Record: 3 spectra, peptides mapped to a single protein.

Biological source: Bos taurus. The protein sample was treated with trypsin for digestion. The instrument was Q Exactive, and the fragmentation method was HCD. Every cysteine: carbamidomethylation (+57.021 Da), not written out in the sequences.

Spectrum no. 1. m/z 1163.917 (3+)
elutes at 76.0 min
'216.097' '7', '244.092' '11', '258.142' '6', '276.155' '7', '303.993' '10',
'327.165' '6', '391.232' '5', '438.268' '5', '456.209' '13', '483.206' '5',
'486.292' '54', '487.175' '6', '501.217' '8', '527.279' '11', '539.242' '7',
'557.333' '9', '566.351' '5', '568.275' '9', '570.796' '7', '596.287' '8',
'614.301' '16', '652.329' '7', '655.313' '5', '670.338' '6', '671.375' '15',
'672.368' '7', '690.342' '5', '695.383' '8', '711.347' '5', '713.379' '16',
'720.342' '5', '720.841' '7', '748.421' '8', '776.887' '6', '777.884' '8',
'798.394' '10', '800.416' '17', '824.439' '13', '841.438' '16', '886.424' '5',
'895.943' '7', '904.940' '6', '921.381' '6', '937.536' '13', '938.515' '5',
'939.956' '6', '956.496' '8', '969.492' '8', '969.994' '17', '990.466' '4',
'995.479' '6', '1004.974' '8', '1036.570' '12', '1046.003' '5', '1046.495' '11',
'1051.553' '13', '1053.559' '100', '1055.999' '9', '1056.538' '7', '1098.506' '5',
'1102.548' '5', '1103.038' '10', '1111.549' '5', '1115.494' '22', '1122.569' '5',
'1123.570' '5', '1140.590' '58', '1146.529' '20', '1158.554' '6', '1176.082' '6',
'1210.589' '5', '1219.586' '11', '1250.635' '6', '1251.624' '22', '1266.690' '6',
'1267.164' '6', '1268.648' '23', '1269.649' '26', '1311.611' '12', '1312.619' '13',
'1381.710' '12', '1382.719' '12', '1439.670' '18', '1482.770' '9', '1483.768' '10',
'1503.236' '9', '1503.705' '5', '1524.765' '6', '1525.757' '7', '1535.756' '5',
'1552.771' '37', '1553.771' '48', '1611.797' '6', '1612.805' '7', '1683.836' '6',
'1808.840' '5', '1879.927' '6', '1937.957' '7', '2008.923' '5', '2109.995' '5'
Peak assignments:
276.155,y2
486.292,y4
557.333,y5
671.375,y6
800.416,y7
956.496,y9
1053.559,y10
527.279,y10++
1140.590,y11
570.796,y11++
1268.648,y12
1381.710,y13
1482.770,y14
1611.797,y15
1937.957,y19
969.492,y19++
244.092,b2
487.175,b4
1115.494,b9
1311.611,b11
1439.670,b12
720.342,b12++
1552.771,b13
776.887,b13++
939.956,b17++
1111.549,b20++
258.142,y2-H2O
1122.569,y11-H2O
1123.570,y11-NH3
1250.635,y12-H2O
1251.624,y12-NH3
711.347,b12-H2O++
1535.756,b13-NH3
895.943,b16-NH3++
995.479,b18-H2O++
1046.003,b19-H2O++
1046.495,b19-NH3++
1102.548,b20-H2O++
1103.038,b20-NH3++
1210.589,b22-NH3++
216.097,a2
1524.765,a13
327.165,int. PSAA
438.268,int. PVQL
456.209,int. PSAAE
568.275,int. PGVENA
720.841,b12++ isotope
969.994,y19++ isotope
1269.649,y12 isotope
1312.619,b11 isotope
1382.719,y13 isotope
1483.768,y14 isotope
1525.757,a13 isotope
1553.771,b13 isotope
1612.805,y15 isotope
Best match: NENEETLERPVQLPSAAETLQSPGVENAPIEK (prob. 0.99)

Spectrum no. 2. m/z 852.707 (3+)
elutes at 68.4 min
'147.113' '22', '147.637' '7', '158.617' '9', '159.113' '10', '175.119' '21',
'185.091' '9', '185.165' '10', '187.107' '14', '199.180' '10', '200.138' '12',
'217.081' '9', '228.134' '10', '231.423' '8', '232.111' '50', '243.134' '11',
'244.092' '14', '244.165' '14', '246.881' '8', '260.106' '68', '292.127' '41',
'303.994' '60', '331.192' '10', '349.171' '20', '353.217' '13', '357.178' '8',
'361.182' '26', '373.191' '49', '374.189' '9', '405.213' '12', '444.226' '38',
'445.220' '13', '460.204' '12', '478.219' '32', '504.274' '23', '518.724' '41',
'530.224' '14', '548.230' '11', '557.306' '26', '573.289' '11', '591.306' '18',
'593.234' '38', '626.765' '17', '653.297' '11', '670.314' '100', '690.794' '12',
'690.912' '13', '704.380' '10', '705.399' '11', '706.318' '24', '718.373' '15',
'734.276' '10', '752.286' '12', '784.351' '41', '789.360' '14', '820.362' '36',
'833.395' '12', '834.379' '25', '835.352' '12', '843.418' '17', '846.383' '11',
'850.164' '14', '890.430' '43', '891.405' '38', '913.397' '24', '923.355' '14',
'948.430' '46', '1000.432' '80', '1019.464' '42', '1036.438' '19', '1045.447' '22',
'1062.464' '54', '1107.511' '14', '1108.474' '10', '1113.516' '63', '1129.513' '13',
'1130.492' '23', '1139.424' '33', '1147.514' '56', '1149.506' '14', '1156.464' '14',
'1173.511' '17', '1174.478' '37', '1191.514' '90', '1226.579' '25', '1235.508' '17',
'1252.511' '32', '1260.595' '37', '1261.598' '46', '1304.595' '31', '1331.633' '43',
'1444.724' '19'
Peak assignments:
147.113,y1
349.171,y3
478.219,y4
593.234,y5
706.318,y6
820.362,y7
891.405,y8
948.430,y9
1062.464,y10
1191.514,y11
1304.595,y12
217.081,b2
548.230,b5
752.286,b7
1139.424,b11
1252.511,b12
460.204,y4-H2O
1045.447,y10-NH3
1173.511,y11-H2O
1174.478,y11-NH3
530.224,b5-H2O
734.276,b7-H2O
1235.508,b12-NH3
292.127,int. SFG
357.178,int. ENL
Best match: ESPSFGM[+15.9949]GSENLIENGANLDESDK (prob. 0.99)

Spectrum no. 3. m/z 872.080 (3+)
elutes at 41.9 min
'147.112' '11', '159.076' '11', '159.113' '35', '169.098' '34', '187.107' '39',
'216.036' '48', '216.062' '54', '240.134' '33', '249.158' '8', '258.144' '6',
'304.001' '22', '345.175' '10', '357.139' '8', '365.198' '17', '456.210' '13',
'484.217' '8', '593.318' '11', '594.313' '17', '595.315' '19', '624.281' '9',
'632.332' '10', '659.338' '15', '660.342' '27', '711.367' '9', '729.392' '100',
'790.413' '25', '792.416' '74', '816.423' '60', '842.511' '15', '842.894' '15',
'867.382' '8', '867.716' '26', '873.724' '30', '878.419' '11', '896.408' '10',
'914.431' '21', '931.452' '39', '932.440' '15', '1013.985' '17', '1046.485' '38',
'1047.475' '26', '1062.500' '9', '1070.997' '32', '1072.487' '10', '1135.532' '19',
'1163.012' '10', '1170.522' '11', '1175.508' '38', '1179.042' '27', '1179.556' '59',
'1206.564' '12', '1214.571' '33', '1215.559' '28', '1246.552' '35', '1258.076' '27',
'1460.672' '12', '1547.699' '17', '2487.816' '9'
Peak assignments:
147.112,y1
632.332,y6
729.392,y7
365.198,y7++
816.423,y8
931.452,y9
1046.485,y10
1175.508,y11
1246.552,y12
1460.672,y14
1547.699,y15
842.894,y16++
878.419,y17++
1013.985,y20++
1070.997,y21++
1135.532,y22++
1179.042,y23++
1214.571,y24++
1258.076,y25++
187.107,b2
258.144,b3
345.175,b4
711.367,y7-H2O
914.431,y9-NH3
1062.500,y21-NH3++
1170.522,y23-NH3++
169.098,b2-H2O
240.134,b3-H2O
456.210,b5-H2O
159.113,a2
159.076,int. SA
357.139,int. DSPG
484.217,int. PGNSQ
Best match: VSASENSLAAHSTLAEDDSPGNSQVK (prob. 0.99)

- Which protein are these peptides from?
  LIM domain and actin binding 1 (LIMA1, A0A3Q1MSV9).

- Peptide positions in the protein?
  VSASENSLAAHSTLAEDDSPGNSQVK (376-401), NENEETLERPVQLPSAAETLQSPGVENAPIEK (521-552), ESPSFGMGSENLIENGANLDESDK (721-744).

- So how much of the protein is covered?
  That is 82 of 812 residues, so 10%.